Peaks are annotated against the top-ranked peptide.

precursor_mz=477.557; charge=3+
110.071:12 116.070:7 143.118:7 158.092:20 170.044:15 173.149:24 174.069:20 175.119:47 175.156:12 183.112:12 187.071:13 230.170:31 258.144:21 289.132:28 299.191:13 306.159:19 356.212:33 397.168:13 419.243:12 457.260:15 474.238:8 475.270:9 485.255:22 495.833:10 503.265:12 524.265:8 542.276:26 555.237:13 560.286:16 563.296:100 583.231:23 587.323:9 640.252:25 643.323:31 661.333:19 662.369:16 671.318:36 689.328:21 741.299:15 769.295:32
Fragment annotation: 175.119 [y1 +R], 306.159 [y2 +M], 419.243 [y3 +L], 563.296 [y5 +SG], 662.369 [y6 +V], 397.168 [b1 +(tmt)-S(ph)], 583.231 [b3 +GE], 640.252 [b4 +G], 769.295 [b5 +E], 158.092 [y1-NH3], 289.132 [y2-NH3], 356.212 [b2-H3PO4], 485.255 [b3-H3PO4], 542.276 [b4-H3PO4], 671.318 [b5-H3PO4], 555.237 [a3], 741.299 [a5], 187.071 [internal GE], 258.144 [internal SGL], 230.170 [cleaved tag]
Suggested sequence: (tmt)-S(ph)GEGEVSGLMR 99%
Formula: C52[13C]4H97N15[15N]O23PS | Share of listed intensity explained: 66% | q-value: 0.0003 | Source protein: Transcription intermediary factor 1-beta (TRIM28, Q13263) | Observed mass: 1429.649 Da

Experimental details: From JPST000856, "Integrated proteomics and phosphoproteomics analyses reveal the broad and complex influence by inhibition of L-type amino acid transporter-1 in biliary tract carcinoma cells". Species: Homo sapiens. The sample: strain: KKU-055; material: biliary tract cancer cells; extract: IMAC phosphopeptide enrichment. Proteins were digested with trypsin. The experiment used Q Exactive as its mass spectrometer.